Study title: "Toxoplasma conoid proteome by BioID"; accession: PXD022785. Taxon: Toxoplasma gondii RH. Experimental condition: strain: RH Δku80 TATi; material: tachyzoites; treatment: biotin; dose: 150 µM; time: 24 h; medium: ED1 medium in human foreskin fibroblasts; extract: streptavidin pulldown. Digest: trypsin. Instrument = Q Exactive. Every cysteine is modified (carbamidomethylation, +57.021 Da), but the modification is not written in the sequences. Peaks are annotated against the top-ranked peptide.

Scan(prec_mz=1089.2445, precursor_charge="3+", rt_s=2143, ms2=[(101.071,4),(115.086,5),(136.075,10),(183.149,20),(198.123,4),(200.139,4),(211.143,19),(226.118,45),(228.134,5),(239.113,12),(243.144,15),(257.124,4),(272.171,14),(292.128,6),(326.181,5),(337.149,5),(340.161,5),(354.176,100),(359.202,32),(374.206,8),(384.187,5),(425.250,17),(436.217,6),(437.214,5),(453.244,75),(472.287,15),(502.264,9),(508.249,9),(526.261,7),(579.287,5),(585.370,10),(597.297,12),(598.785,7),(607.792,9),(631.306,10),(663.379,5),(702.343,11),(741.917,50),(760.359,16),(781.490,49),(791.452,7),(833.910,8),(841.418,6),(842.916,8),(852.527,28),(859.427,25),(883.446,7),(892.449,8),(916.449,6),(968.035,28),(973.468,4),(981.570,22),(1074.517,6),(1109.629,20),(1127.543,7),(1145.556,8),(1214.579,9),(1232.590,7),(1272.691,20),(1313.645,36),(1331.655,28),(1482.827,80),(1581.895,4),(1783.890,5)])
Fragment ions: 354.176 (internal-PQQ), 1482.827 (y13+), 453.244 (internal-VPQQ), 741.917 (y13++), 781.490 (y7+), 226.118 (internal-PQ), 1313.645 (b14-H2O+), 359.202 (y3+), 852.527 (y8+), 1331.655 (b14+), 968.035 (y17++), 859.427 (b8+), 981.570 (y9+), 1272.691 (y11+), 183.149 (internal-PI-CO), 1109.629 (y10+), 211.143 (internal-PI), 760.359 (b7+), 472.287 (y4+), 272.171 (y2+), 239.113 (b2+), 597.297 (b6+), 702.343 (internal-PIYQEA), 585.370 (y5+), 136.075 (imm. Y), 631.306 (internal-PIYQE), 502.264 (internal-PIYQ), 1214.579 (b13-H2O+), 607.792 (b13-H2O++), 508.249 (b5-H2O+), 842.916 (b17++), 892.449 (b18++), 833.910 (b17-H2O++), 374.206 (internal-PIY), 1145.556 (b12+), 1127.543 (b12-H2O+), 883.446 (b18-H2O++), 1232.590 (b13+), 791.452 (y14++), 526.261 (b5+), 841.418 (b8-H2O+), 916.449 (b9+), 292.128 (internal-YQ), 1074.517 (b11+), 579.287 (b6-H2O+), 1783.890 (b18+), 340.161 (b3+), 663.379 (internal-PQQVPI), 228.134 (y4-NH3++), 1581.895 (y14+), 973.468 (b10+), 101.071 (imm. Q), 198.123 (internal-PQ-CO), 257.124 (internal-QQ)
Top candidate: THTSVAYVGGTASVPQQVPIYQEAPVILSPR (99%)
Formula: C147H233N39O45
Precursor mass error: -0.8 ppm
Intensity explained: 93%
Cleavages seen: 23 of 30
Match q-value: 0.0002
Taxon: Toxoplasma gondii
Neutral mass: 3264.712 Da
Order taken from the database: T1-H2, S4-V5, P15-Q17, P19-I20, P25-V26, P30-R31